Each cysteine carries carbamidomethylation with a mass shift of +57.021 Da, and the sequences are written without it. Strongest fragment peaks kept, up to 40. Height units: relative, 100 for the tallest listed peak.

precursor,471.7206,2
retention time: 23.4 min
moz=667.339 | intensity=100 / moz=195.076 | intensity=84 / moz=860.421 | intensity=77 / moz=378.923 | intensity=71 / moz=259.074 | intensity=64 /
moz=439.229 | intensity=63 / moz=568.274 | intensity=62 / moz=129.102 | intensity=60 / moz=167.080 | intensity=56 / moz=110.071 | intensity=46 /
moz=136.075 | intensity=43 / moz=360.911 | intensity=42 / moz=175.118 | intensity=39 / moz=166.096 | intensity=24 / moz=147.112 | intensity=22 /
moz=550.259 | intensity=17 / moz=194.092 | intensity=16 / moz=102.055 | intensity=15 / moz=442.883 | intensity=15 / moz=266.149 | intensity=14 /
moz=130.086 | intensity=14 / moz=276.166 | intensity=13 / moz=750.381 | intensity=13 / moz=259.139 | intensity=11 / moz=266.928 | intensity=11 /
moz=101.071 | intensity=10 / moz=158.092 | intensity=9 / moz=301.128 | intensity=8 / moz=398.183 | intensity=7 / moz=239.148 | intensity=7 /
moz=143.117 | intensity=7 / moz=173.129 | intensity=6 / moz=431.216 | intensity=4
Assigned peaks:
101.07  a1
102.06  immonium E
136.08  immonium Y
158.09  y1-NH3
175.12  y1
259.07  b2-NH3
259.14  y2-NH3
276.17  y2
439.23  y3
550.26  y4-H2O
568.27  y4
667.34  y5
750.38  y6-CH4SO
First choice: QM[Oxidation]VEYTR 99%
PTMs: oxidation on M2
Formula: C39H63N11O14S
Theoretical neutral mass: 941.4277 Da
Mass error: -1.1 ppm
Cleavages seen: 5 of 6
Protein match: Flagellin (HMPREF9195_00384, A0AA87NTH9)
Residues whose order the peaks leave open: Q1-M2

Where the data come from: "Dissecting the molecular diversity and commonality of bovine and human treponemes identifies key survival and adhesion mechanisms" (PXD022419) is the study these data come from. Conditions of this sample: material: cell pellet. Proteolytic enzyme: trypsin. Spectra were acquired on Q Exactive.